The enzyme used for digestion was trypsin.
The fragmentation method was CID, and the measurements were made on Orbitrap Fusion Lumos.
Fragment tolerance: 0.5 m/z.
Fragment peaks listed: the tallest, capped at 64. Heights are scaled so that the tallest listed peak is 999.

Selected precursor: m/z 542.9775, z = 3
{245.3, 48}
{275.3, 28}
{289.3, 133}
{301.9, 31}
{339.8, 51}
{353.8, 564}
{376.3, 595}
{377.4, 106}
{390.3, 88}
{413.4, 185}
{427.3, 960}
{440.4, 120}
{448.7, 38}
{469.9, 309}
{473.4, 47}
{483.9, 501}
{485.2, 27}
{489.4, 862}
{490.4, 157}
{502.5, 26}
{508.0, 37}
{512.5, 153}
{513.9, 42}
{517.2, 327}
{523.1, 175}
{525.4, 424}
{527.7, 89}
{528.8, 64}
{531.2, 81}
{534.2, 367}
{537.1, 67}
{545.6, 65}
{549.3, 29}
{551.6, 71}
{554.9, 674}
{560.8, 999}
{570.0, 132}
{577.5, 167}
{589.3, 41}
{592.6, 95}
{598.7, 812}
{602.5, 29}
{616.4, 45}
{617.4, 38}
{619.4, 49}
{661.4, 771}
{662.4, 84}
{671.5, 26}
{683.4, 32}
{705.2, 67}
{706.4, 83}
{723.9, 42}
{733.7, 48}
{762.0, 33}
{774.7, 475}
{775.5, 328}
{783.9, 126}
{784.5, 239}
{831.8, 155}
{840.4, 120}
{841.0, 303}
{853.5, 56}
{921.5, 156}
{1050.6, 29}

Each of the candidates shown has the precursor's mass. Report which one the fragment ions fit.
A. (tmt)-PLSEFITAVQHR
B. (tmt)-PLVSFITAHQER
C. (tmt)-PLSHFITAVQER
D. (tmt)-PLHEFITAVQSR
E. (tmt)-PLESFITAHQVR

D, that is, (tmt)-PLHEFITAVQSR. How many b and y ions match? 2 for A, 4 for B, 8 for C, 21 for D and 1 for E.

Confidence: near certain
Peak assignments:
b3++	289.3
b4++	353.8
y3	390.3
b5++	427.3
b2	440.4
b6++	483.9
y4	489.4
y4 iso1	490.4
b7-H2O++ or y9++	525.4
b7++	534.2
b8++	570.0
b3	577.5
b9++	619.4
y6	661.4
y6 iso1	662.4
b10++	683.4
b4	706.4
y7	774.7
b5	853.5
y8	921.5
y9	1050.6